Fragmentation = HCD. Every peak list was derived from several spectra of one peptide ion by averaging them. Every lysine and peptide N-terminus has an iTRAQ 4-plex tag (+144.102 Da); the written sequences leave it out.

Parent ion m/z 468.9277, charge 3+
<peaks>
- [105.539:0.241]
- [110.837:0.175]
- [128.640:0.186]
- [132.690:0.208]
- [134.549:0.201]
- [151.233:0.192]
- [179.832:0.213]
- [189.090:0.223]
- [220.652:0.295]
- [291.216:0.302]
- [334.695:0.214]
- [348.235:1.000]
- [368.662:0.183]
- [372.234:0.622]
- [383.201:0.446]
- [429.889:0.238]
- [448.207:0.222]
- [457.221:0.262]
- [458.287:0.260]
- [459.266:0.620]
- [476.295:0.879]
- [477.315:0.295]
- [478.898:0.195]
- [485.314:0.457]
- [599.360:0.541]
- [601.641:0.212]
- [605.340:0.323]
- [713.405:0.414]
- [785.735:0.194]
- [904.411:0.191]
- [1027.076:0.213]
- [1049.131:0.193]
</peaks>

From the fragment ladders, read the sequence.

A precursor at m/z 468.9277 with charge 3+ means a neutral mass of 1403.761 Da.

y ions in order from the C-terminus, measured from water plus a proton (19.018):
y1 291.216: +272.198 = K(+144.10)
y2 348.235: +57.019 = G
y3 476.295: +128.060 = Q
y4 605.340: +129.045 = E
Remainder from the last y ion to MH+: 799.43 = a gap, left open

Stepping through the b ions from the N-terminus, beginning from a proton (1.007):
b2 372.234: +371.227 = possibly A + R, or L/I + N, or Q + V, after taking off the terminal +144.10 (order not shown)
b3 485.314: +113.080 = L/I
b4 599.360: +114.046 = N
b5 713.405: +114.045 = N

From b 713.405, y 605.340 and the neutral mass: 87.03 = S

These singly charged ions give only part of the sequence: {371.227}LNNSEQGK. Mass does not tell L from I, so L stands for either.

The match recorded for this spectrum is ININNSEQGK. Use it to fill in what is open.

371.227 = (itraq4)-IN (calculated 371.229)
The whole peptide comes to 1403.761 Da, against 1403.761 measured.

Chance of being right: 0.99
Peak assignments: 291.22 y1, 348.24 y2, 372.23 b2, 383.20 y9^3+, 458.29 y3-H2O, 459.27 y3-NH3, 476.30 y3, 485.31 b3, 599.36 b4, 605.34 y4, 713.41 b5